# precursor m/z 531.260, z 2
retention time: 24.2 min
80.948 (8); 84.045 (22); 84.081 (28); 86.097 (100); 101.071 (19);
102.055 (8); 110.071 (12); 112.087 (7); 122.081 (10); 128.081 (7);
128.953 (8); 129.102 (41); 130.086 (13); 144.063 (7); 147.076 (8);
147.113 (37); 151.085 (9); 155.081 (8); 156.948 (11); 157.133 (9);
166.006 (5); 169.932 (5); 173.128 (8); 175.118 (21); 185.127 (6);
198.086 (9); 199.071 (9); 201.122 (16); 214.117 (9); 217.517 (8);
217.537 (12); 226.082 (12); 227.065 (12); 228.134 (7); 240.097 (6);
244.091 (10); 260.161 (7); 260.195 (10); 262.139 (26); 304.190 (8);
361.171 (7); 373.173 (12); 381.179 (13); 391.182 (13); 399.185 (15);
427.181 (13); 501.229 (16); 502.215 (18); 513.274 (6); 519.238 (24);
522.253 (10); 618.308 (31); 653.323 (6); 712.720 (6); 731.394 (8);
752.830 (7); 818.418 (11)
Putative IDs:
* QDSLVQEDK - 0.99
PTMs: none | Molecular formula: C43H72N12O19 | Calculated mass: 1060.5037 Da | Matched intensity: 66% | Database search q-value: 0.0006 | Protein: Microtubule associated protein 1A (MAP1A, F7HYN0) | Location: 1819-1827 | Species: Callithrix jacchus
Peak labels: 84.045: immonium E-H2O | 84.081: immonium K-NH3 | 86.097: immonium L/I | 101.071: a1 | 102.055: immonium E | 129.102: y1-H2O | 130.086: y1-NH3 | 147.113: y1 | 173.128: internal-SL-CO | 201.122: internal-SL | 226.082: b2-H2O | 227.065: b2-NH3 | 228.134: internal-VQ | 244.091: b2 | 262.139: y2 | 373.173: y3-H2O | 391.182: y3 | 427.181: b4-NH3 | 501.229: y4-H2O | 502.215: y4-NH3 | 519.238: y4 | 522.253: prec-H2O++ | 618.308: y5 | 653.323: b6-H2O | 731.394: y6 | 818.418: y7

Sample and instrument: The study covers Callithrix jacchus and Mus musculus. Postsynaptic density purified by differential and sucrose gradient centrifugation; reduction, carboxymethylation, desalting, trypsin digestion; nano-LC C18 250 min gradient on Q Exactive HF-X, positive mode, top-10 data-dependent acquisition, label-free quantification. The sample: health: normal; time: adult; extract: postsynaptic density fraction. Peptides were produced with trypsin as the protease. Fragmentation: HCD; instrument: Q Exactive HF-X.